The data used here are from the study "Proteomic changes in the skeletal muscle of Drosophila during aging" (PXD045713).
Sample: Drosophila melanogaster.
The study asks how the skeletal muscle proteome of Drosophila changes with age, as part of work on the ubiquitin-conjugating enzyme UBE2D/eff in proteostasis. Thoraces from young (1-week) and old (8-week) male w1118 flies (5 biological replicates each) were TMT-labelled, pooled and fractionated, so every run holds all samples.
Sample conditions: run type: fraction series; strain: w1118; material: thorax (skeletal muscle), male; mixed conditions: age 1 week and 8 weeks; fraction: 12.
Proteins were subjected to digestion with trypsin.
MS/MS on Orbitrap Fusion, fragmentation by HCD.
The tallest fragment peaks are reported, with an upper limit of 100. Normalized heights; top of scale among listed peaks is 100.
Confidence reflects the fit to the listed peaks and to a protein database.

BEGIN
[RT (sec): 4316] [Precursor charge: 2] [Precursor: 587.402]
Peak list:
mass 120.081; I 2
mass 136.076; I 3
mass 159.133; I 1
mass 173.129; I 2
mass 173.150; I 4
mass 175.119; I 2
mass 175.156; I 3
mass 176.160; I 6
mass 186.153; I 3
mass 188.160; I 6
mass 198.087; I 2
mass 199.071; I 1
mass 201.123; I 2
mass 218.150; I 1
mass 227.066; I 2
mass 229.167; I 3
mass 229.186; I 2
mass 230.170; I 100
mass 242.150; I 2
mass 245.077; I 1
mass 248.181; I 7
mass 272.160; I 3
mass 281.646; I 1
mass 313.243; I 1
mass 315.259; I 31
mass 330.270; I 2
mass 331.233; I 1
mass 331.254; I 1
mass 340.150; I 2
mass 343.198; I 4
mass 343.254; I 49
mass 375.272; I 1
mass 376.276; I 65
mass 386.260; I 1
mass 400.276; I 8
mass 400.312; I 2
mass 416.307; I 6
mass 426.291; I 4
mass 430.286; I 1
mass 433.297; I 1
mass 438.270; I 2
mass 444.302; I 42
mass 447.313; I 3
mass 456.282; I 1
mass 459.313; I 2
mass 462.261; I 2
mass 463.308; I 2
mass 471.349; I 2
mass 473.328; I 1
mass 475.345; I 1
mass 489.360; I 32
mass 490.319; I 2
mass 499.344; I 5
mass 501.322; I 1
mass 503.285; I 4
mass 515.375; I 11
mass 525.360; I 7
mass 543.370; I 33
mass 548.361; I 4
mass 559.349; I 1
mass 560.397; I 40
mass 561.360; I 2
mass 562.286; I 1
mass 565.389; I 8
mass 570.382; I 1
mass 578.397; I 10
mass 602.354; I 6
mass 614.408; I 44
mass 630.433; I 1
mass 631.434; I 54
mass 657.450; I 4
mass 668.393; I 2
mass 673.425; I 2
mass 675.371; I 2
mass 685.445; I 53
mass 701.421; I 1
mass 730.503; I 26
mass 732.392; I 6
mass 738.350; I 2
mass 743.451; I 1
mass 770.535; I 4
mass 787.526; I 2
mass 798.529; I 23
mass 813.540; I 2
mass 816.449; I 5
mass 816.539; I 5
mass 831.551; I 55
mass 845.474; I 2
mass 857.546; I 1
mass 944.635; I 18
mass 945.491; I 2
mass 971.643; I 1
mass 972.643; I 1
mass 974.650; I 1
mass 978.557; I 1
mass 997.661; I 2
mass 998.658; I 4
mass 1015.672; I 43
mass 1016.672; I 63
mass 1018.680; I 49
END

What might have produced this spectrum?
(+229.16)-LTVAAIK(+229.16)
Confidence in the match: 0.99

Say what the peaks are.
376.276 y1; 489.360 y2; 560.397 y3; 631.434 y4; 730.503 y5; 831.551 y6; 343.254 b1; 444.302 b2; 543.370 b3; 614.408 b4; 685.445 b5; 798.529 b6; 471.349 y2-H2O; 813.540 y6-H2O; 426.291 b2-H2O; 525.360 b3-H2O; 315.259 a1; 416.307 a2; 515.375 a3; 657.450 a5; 770.535 a6; 578.397 prec-H2O^2; 173.129 int TV-CO; 201.123 int TV; 242.150 int VAA; 272.160 int TVA; 343.198 int TVAA; 230.170 whole tag